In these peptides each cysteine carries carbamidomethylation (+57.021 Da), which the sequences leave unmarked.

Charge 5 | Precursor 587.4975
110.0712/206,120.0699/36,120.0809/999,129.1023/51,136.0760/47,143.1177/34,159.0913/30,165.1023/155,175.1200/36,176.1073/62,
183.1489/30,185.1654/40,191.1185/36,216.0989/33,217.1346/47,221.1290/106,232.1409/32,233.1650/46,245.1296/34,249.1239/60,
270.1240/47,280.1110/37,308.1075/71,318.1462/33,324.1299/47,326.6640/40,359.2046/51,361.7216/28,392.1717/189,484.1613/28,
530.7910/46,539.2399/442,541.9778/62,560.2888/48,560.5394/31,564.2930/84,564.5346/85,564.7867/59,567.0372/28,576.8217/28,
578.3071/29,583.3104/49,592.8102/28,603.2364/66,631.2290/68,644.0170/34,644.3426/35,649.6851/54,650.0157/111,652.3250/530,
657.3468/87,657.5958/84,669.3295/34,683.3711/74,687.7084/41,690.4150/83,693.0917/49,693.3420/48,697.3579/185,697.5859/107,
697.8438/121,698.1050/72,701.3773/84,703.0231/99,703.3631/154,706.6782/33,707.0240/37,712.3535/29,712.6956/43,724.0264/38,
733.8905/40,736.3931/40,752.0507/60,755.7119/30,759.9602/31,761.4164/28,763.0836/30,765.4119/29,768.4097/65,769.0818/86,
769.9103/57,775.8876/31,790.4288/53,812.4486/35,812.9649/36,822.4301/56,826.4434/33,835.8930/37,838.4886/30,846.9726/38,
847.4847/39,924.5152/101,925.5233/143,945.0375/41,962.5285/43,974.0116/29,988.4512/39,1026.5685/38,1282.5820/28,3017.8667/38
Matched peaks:
110.0712 → immonium H
120.0809 → immonium F
175.1200 → y(1)
216.0989 → int. TN
217.1346 → int. PF-CO
232.1409 → y(2)
245.1296 → int. PF
270.1240 → y(4) 2+
280.1110 → a(2)
308.1075 → b(2)
318.1462 → y(5)-NH3 2+
324.1299 → int. ADH
326.6640 → y(5) 2+
392.1717 → y(3)
484.1613 → int. CADH
539.2399 → y(4)
583.3104 → y(10) 2+
603.2364 → a(5)
631.2290 → b(5)
652.3250 → y(5)
701.3773 → y(12) 2+
765.4119 → y(6)
768.4097 → y(19) 3+
769.9103 → y(13) 2+
822.4301 → y(7)
826.4434 → y(14) 2+
988.4512 → b(8)
1282.5820 → b(10)
Suggested sequence: FCADHPFLFFIHHVKTNGILFCGR
Estimated confidence: firm, 99%
Close rivals: nothing close
Modifications: only the fixed ones | Formula: C138H197N37O31S2 | Residues the ladder does not order: F1-C2, A3-H5, P6-L8, H13-V14, K15-N17

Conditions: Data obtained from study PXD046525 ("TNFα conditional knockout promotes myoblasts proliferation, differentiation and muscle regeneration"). The sample material stems from Mus musculus. Recorded for this sample: material: primary myoblasts; genotype: floxed control (Tnf flox); time: 2 days differentiation; extract: cytoplasmic protein fraction. The proteins underwent trypsin digestion. These are HCD spectra acquired on Orbitrap Exploris 480.